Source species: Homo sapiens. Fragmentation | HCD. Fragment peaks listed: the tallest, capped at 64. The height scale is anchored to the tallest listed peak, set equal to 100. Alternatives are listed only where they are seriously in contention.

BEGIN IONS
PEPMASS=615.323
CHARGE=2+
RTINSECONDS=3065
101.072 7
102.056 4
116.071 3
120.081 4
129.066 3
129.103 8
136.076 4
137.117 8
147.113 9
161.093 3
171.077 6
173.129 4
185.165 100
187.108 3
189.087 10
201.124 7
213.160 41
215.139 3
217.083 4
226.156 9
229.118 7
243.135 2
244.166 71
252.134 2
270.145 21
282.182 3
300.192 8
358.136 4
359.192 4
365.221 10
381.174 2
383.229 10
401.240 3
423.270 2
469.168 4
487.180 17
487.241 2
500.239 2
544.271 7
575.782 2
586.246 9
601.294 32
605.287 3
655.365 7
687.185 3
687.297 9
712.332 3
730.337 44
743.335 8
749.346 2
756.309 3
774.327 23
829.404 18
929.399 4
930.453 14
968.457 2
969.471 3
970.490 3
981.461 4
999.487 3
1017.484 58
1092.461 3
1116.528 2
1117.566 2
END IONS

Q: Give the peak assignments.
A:
| m/z | ion |
|---|---|
| 147.113 | y1 |
| 244.166 | y2 |
| 359.192 | y3 |
| 544.271 | y5 |
| 601.294 | y6 |
| 730.337 | y7 |
| 829.404 | y8 |
| 930.453 | y9 |
| 1017.484 | y10 |
| 213.160 | b2 |
| 300.192 | b3 |
| 401.240 | b4 |
| 129.103 | y1-H2O |
| 226.156 | y2-H2O |
| 712.332 | y7-H2O |
| 500.239 | y10-H2O^2 |
| 282.182 | b3-H2O |
| 383.229 | b4-H2O |
| 185.165 | a2 |
| 161.093 | internal ST-CO |
| 171.077 | internal ST-H2O |
| 173.129 | internal TV-CO |
| 187.108 | internal VS |
| 189.087 | internal ST |
| 201.124 | internal TV |
| 229.118 | internal VE |
| 358.136 | internal GGQD |
| 101.072 | imm Q |
| 102.056 | imm E |

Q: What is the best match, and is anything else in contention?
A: LVSTVEGGQDPK
How sure: 99%

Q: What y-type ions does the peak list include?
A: y1, y2, y3, y5, y6, y7, y8, y9 and y10.

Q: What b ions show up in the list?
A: b2, b3 and b4.

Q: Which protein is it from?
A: Protein RRP5 homolog (PDCD11, Q14690), residues 710 to 721.

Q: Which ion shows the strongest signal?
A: The peak at m/z 185.165 is the ion a2, which here means the first 2 residues (LV), charge 1+, minus CO.